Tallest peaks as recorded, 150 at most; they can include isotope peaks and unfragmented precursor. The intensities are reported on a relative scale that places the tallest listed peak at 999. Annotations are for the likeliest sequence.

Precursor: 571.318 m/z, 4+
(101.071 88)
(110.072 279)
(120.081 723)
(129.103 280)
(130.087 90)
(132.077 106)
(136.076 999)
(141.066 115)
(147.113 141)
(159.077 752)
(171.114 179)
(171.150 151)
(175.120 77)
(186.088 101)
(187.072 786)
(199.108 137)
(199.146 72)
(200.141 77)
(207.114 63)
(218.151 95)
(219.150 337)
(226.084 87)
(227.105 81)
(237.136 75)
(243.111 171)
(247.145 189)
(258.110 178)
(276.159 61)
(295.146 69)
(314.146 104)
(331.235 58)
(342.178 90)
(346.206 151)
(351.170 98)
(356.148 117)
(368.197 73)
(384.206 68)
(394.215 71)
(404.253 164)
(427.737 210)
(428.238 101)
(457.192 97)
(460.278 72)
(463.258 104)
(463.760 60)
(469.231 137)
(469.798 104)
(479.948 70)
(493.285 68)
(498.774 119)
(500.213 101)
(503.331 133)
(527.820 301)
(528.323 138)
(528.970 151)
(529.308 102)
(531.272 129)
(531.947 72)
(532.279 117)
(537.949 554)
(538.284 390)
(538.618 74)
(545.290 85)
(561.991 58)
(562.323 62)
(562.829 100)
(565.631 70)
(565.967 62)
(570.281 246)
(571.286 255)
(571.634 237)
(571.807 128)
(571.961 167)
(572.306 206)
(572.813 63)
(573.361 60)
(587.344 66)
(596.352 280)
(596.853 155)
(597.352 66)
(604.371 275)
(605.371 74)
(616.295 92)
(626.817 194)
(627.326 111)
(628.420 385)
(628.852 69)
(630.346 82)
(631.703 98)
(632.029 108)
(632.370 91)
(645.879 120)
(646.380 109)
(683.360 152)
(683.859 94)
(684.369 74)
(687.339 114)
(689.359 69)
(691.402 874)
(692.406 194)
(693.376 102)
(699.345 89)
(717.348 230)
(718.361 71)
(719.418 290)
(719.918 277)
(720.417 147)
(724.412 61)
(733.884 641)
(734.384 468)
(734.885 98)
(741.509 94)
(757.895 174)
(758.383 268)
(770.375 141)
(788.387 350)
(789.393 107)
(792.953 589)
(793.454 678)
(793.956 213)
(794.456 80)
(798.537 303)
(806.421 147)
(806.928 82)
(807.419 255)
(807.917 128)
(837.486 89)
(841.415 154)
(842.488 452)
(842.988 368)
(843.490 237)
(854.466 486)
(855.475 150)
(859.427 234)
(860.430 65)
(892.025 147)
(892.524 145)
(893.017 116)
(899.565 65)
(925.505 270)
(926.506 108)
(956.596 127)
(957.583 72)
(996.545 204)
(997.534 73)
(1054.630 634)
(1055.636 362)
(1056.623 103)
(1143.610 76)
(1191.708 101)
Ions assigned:
mz,ion
147.11,y1
218.15,y2
331.24,y3
460.28,y4
573.36,y5
957.58,y9
1054.63,y10
527.82,y10^2
596.35,y11^2
645.88,y12^2
719.42,y13^2
479.95,y13^3
792.95,y14^2
528.97,y14^3
842.49,y15^2
561.99,y15^3
892.03,y16^2
187.07,b2
258.11,b3
500.21,b5
129.10,y1-H2O
130.09,y1-NH3
200.14,y2-H2O
587.34,y11-H2O^2
159.08,a2
314.15,int ANQ
342.18,int NQV
384.21,int FVH
394.22,int VFF
493.29,int VVFF
531.27,int FFVH
101.07,immonium Q
110.07,immonium H
120.08,immonium F
528.32,y10^2 isotope
529.31,y14^3 isotope
562.32,y15^3 isotope
596.85,y11^2 isotope
597.35,y11^2 2nd isotope
646.38,y12^2 isotope
719.92,y13^2 isotope
720.42,y13^2 2nd isotope
793.45,y14^2 isotope
793.96,y14^2 2nd isotope
794.46,y14^2 3rd isotope
842.99,y15^2 isotope
843.49,y15^2 2nd isotope
892.52,y16^2 isotope
1055.64,y10 isotope
Interpretation: DAANQVVFFVHPAANKIEIAK
Conf.: 99%
Chemical formula: C105H164N28O29; Theoretical neutral mass: 2281.2219 Da; Cleavages seen: 15 of 20; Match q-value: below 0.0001; Order not fixed by the main ion series: D1-A2, N4-Q5, A13-K16

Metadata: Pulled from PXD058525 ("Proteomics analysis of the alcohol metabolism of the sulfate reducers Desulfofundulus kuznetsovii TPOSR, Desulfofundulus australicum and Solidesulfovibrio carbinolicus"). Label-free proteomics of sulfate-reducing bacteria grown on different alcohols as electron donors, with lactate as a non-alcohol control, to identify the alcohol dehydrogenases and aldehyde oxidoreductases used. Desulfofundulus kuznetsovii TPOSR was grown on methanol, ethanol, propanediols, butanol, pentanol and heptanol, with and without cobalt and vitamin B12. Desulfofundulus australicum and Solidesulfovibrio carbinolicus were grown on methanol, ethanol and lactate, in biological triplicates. Recorded for this sample: material: cells; genotype: wild type; treatment: electron donor: methanol; dose: 20 mM; medium: sulfate basal medium with cobalt and vitamin B12; time: mid-exponential phase. Protein cleavage by trypsin. Measured on Orbitrap Exploris 480 (HCD).